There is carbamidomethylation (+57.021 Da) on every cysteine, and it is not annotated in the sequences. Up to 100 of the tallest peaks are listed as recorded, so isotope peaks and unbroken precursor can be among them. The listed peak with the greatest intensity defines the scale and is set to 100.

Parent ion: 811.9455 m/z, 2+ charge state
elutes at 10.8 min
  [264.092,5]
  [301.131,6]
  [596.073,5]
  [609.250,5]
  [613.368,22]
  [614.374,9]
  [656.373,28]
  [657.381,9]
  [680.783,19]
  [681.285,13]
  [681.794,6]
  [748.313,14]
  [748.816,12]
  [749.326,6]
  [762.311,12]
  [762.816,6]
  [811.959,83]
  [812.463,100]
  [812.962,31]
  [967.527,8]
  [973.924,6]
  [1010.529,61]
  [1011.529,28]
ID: LENKKPAADPAVVDR
Match confidence: low, 60%
Other candidates: n/a
Observed mass: 1621.876 Da
Annotation:
656.373	y6
1010.529	y10
613.368	b5
967.527	b9
614.374	b5 isotope
657.381	y6 isotope
1011.529	y10 isotope

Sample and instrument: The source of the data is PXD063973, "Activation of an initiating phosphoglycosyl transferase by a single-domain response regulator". Sample: Myxococcus xanthus DK 1622. Recorded for this sample: strain: DK1622 background; material: cells. Digest: trypsin. Peptides were fragmented with HCD and the spectra were recorded on Orbitrap Exploris 480.